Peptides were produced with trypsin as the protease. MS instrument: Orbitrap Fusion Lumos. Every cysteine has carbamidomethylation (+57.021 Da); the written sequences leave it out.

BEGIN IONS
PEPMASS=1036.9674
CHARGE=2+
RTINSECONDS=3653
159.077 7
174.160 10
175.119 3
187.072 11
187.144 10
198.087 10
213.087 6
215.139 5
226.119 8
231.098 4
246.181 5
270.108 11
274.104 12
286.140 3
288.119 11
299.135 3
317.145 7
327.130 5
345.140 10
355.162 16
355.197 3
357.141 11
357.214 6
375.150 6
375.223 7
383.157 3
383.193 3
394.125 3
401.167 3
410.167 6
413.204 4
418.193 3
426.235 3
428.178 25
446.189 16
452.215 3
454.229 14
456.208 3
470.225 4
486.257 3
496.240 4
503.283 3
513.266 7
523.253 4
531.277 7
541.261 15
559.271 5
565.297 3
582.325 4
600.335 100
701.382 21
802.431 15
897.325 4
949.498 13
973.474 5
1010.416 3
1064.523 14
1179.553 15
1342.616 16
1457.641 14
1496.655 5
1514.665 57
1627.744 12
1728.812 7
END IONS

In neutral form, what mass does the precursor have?
Take the m/z, subtract 1.00728, multiply what remains by 2, and you get 2071.920 Da.

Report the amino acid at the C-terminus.
Lysine, K.

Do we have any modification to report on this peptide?
No, there is none to report.

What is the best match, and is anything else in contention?
ASGETIGDYDDFTTPQEVK
Probability correct: 99%

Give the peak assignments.
246.181,y(2)
375.223,y(3)
503.283,y(4)
600.335,y(5)
701.382,y(6)
802.431,y(7)
949.498,y(8)
1064.523,y(9)
1179.553,y(10)
1342.616,y(11)
1457.641,y(12)
1514.665,y(13)
1627.744,y(14)
159.077,b(2)
345.140,b(4)
446.189,b(5)
559.271,b(6)
357.214,y(3)-H2O
486.257,y(4)-NH3
582.325,y(5)-H2O
1496.655,y(13)-H2O
198.087,b(3)-H2O
327.130,b(4)-H2O
428.178,b(5)-H2O
541.261,b(6)-H2O
317.145,a(4)
418.193,a(5)
531.277,a(6)
187.072,GE internal
187.144,TI-CO internal
213.087,ET-H2O internal
215.139,TI internal
226.119,PQ internal
231.098,ET internal
270.108,GET-H2O internal
274.104,SGE internal
286.140,IGD internal
288.119,GET internal
355.162,PQE internal
375.150,SGET internal
394.125,DYD internal
454.229,PQEV internal
456.208,TPQE internal

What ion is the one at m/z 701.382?
Ion y(6) is the peak at m/z 701.382: the last 6 residues (TPQEVK), charge 1+.

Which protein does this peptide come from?
aspartate--tRNA ligase (EHI_175050, C4LZN0), residues 400 to 418.